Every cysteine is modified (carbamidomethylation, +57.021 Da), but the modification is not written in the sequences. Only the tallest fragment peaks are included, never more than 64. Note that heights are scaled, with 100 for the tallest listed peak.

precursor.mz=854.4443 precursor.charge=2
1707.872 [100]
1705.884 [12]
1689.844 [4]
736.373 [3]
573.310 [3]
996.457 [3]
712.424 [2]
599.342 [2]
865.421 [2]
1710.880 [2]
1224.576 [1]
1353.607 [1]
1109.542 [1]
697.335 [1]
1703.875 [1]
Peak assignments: 573.310 [y5+]; 599.342 [b5+]; 712.424 [b6+]; 736.373 [y6+]; 865.421 [y7+]; 996.457 [y8+]; 1109.542 [y9+]; 1224.576 [y10+]; 1353.607 [y11+]; 1707.872 [p+]
Proposed peptide: KIIEDIMEYGNVQR 90%
Elemental formula: C74H122N20O24S
Error: +4.6 ppm
Explained intensity: 85%
Bond coverage: 7 of 13
Neutral mass: 1706.874 Da
Stretches of unproven order: K1-I3, G10-R14

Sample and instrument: The sample derives from Flavobacterium johnsoniae. Digestion enzyme: trypsin. Instrument used: timsTOF Pro.